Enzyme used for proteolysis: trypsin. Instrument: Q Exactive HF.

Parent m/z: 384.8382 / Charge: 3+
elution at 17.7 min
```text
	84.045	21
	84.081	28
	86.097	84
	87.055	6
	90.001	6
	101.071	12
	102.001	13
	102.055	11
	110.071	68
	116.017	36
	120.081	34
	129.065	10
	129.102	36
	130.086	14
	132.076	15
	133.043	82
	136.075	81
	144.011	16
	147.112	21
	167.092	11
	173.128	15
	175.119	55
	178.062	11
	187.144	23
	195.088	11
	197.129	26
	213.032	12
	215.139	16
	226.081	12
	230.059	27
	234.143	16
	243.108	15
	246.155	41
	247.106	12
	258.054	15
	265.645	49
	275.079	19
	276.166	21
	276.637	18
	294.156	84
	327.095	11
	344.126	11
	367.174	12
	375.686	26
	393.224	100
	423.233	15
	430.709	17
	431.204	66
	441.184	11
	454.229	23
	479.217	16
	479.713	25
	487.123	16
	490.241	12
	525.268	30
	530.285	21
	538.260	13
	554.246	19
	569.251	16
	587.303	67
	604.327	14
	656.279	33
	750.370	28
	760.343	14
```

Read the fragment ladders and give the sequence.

A neutral mass of 1151.493 Da follows from the precursor at m/z 384.8382 with charge 3+.

y ladder from the C-terminus, baseline water + proton = 19.018:
y1 175.119: +156.101 = R
y2 246.155: +71.036 = A
y3 393.224: +147.069 = F
y4 530.285: +137.061 = H
y5 587.303: +57.018 = G
y6 750.370: +163.067 = Y
Step from the last y ion to MH+: 402.13 = a gap, not read here

Together the steps give [402.13]YGHFAR, with each open stretch written as its mass.

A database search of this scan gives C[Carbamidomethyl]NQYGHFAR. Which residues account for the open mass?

402.13 = C[Carbamidomethyl]NQ (calculated 402.132)
Whole peptide: calculated 1151.493 Da, measured 1151.493.

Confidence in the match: firm, 99%
Fragment matches: 84.05 (Imm-Q-NH3); 87.06 (Imm-N); 101.07 (Imm-Q); 110.07 (Imm-H); 120.08 (Imm-F); 133.04 (a1+); 136.08 (Imm-Y); 167.09 (int GH-CO); 175.12 (y1+); 195.09 (int GH); 243.11 (int NQ); 246.16 (y2+); 258.05 (b2-NH3+); 265.65 (y4++); 275.08 (b2+); 294.16 (y5++); 367.17 (y6-NH3++); 375.69 (y6++); 393.22 (y3+); 431.20 (y7-NH3++); 530.29 (y4+); 587.30 (y5+); 750.37 (y6+)